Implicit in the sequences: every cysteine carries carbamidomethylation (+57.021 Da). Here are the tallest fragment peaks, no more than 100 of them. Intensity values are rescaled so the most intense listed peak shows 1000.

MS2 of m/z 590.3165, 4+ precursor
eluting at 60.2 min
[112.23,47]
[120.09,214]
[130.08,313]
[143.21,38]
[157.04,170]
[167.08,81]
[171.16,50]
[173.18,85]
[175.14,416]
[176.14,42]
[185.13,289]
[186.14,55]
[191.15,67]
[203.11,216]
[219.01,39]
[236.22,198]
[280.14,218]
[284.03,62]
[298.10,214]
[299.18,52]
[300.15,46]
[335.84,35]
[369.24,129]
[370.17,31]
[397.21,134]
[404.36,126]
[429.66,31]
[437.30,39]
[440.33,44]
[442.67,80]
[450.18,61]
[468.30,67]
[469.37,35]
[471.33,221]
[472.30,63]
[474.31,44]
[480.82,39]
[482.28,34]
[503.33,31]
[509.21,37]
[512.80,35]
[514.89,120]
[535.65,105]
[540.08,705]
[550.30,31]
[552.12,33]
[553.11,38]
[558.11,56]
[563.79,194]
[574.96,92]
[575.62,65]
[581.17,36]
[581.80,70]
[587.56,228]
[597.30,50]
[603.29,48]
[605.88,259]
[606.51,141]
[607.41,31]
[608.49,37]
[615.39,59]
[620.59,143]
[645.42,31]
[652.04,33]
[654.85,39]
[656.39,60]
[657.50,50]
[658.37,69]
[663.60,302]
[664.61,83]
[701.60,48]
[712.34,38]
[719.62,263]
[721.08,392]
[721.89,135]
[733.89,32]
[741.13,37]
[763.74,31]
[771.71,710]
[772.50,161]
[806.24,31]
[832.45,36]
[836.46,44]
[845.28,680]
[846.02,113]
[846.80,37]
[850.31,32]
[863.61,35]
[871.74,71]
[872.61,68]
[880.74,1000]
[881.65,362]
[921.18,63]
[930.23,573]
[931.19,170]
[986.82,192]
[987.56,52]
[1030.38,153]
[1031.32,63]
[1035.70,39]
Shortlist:
  TTPSIVAFTDDGERLVGQPAKR 99%
Modifications: none
Chemical formula: C102H168N30O34
Monoisotopic mass: 2357.2339 Da
Mass error: +1.3 ppm
Backbone bonds with an ion: 13 of 21
Protein match: Chaperone protein DnaK (dnaK, A9W6R7)
Protein positions: 35-56
Taxon: Methylorubrum extorquens
Order not shown by the fragments: G12-V16, G17-Q18, P19-K21
Peak identities:
  175.14 y1
  471.33 y4
  236.22 y4++
  656.39 y6
  605.88 y11++
  404.36 y11+++
  663.60 y12++
  721.08 y13++
  771.71 y14++
  514.89 y14+++
  845.28 y15++
  563.79 y15+++
  587.56 y16+++
  930.23 y17++
  620.59 y17+++
  986.82 y18++
  1030.38 y19++
  719.62 y20+++
  203.11 b2
  574.96 b11++
  157.04 y1-H2O
  185.13 b2-H2O
  369.24 b4-H2O
  482.28 b5-H2O
  880.74 y16++ or b17++
  120.09 imm F
  370.17 b4-H2O 13C
  472.30 y4 13C

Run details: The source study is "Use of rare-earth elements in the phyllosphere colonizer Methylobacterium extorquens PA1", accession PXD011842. Source species: Methylorubrum extorquens PA1. Sample details: strain: PA1; material: bacterial cells. Protease for the digest: trypsin. The peptide ions were fragmented by HCD; the mass spectrometer was Orbitrap Fusion. Fragment tolerance: 0.5 m/z.